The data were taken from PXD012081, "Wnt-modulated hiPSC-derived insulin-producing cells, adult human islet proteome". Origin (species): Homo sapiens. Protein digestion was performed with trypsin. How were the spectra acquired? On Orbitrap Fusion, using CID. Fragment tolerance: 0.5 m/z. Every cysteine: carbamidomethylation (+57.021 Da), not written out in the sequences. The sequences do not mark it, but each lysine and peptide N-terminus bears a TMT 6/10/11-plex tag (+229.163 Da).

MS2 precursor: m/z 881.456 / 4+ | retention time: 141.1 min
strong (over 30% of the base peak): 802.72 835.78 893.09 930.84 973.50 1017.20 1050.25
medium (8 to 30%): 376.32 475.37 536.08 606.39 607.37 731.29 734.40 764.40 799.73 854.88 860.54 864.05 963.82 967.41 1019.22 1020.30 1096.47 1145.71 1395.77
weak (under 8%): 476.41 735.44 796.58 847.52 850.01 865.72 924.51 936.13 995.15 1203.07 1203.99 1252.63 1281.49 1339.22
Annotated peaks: y1 at 376.32; y2 at 475.37; y2 isotope at 476.41; b6(2+) at 536.08; y3 at 606.39; y3 isotope at 607.37; b16(3+) at 731.29; y4 at 734.40; y4 isotope at 735.44; b17(3+) at 764.40; b11(2+) at 799.73; b18(3+) at 802.72; b19(3+) at 835.78; y5 at 847.52; b12(2+) at 864.05; b21(3+) at 893.09; b22(3+) at 930.84; y15(2+) at 963.82; b23(3+) at 973.50; b14(2+) at 995.15; b24(3+) at 1017.20; b25(3+) at 1050.25; b16(2+) at 1096.47; b17(2+) at 1145.71; b18(2+) at 1203.07; b19(2+) at 1252.63; b9 at 1395.77
Call: GTLKPDSTHSN(deam)EFDSDVDVGDLQMVK
ID confidence: 80%
Next best: GTLKPDSTHSNEFDSDVDVGDLQMVK isolated at M+1 - 5%
Deamidation and a 13C precursor both add about 1 Da.
Measured neutral mass: 3521.795 Da